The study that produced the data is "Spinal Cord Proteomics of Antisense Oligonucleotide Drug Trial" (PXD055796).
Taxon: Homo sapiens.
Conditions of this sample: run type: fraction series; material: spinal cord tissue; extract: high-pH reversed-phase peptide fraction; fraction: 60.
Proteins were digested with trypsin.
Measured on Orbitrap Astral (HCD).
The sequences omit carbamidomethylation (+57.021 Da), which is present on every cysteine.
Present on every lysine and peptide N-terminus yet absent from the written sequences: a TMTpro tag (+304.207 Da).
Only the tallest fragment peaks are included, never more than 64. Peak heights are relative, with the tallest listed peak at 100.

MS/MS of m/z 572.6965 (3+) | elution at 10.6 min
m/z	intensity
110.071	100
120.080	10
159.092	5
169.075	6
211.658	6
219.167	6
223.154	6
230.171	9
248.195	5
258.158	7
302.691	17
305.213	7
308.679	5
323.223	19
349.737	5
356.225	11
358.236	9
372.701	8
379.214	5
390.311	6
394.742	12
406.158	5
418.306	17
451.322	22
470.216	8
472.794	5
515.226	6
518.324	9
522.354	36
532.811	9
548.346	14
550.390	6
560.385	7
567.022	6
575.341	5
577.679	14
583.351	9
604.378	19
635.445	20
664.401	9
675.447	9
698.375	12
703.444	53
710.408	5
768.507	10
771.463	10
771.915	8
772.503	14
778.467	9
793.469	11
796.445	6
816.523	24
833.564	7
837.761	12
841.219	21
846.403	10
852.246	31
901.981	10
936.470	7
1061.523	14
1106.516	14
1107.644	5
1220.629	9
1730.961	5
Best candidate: IWVLQHLAK
Reliability: 99%
Other contenders: -
Formula: C70[13C]14H136N16[15N]4O17
Source protein: Protein prenyltransferase alpha subunit repeat-containing protein 1 (PTAR1, Q7Z6K3)
Protein positions: 202-210
Neutral mass: 1715.068 Da
Peak annotations:
110.071	100	Imm-H
120.080	10	none
159.092	5	Imm-W
169.075	6	none
211.658	6	none
219.167	6	none
223.154	6	none
230.171	9	none
248.195	5	none
258.158	7	none
302.691	17	none
305.213	7	cleaved tag
308.679	5	none
323.223	19	none
349.737	5	none
356.225	11	none
358.236	9	none
372.701	8	none
379.214	5	none
390.311	6	a_1
394.742	12	none
406.158	5	none
418.306	17	b_1
451.322	22	y_1
470.216	8	none
472.794	5	none
515.226	6	none
518.324	9	none
522.354	36	y_2
532.811	9	b_6-NH3^2+
548.346	14	y_7-NH3^2+
550.390	6	none
560.385	7	none
567.022	6	precursor-NH3^3+
575.341	5	none
577.679	14	none
583.351	9	none
604.378	19	b_2
635.445	20	y_3
664.401	9	none
675.447	9	a_3
698.375	12	none
703.444	53	b_3
710.408	5	none
768.507	10	none
771.463	10	none
771.915	8	none
772.503	14	y_4
778.467	9	none
793.469	11	none
796.445	6	none
816.523	24	b_4
833.564	7	none
837.761	12	none
841.219	21	none
846.403	10	none
852.246	31	none
901.981	10	none
936.470	7	none
1061.523	14	none
1106.516	14	none
1107.644	5	none
1220.629	9	none
1730.961	5	none